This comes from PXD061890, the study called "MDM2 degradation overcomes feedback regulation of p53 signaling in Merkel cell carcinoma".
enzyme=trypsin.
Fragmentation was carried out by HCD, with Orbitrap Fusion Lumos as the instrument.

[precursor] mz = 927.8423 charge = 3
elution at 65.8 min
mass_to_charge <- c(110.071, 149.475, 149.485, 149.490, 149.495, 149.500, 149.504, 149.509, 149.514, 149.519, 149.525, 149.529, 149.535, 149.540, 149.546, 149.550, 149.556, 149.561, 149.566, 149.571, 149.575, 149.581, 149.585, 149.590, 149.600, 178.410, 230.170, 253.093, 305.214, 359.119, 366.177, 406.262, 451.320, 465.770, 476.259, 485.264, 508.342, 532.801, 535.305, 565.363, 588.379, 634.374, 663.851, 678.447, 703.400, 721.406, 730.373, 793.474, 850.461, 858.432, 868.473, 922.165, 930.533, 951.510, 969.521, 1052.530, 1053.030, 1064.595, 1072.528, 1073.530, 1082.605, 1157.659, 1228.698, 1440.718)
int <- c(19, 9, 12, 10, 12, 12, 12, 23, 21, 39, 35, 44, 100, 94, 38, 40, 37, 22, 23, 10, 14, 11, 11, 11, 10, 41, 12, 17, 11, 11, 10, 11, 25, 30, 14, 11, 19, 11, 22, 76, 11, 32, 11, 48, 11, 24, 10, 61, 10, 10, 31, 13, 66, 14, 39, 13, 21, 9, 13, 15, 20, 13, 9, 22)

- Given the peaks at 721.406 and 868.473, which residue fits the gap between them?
  The gap is 147.067, which matches phenylalanine (F), residue mass 147.068.

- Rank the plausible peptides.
  (tmtpro)-TEVSFTLNEDLANIHDIGGK(tmtpro) (90%)

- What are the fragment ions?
  immonium H at 110.071 | int. HD at 253.093 | tag ion at 305.214 | int. NED at 359.119 | int. IHD at 366.177 | b1 at 406.262 | y1 at 451.320 | y6^2+ at 465.770 | y2 at 508.342 | b2 at 535.305 | y3 at 565.363 | b3 at 634.374 | y4 at 678.447 | b4-18 at 703.400 | b4 at 721.406 | y5 at 793.474 | b5 at 868.473 | precursor-17^3+ at 922.165 | y6 at 930.533 | b6-18 at 951.510 | b6 at 969.521 | b16^2+ at 1052.530 | b16^2+ isotope at 1053.030 | b7-18 at 1064.595 | b7 at 1082.605 | y8 at 1157.659 | y9 at 1228.698 | b10 at 1440.718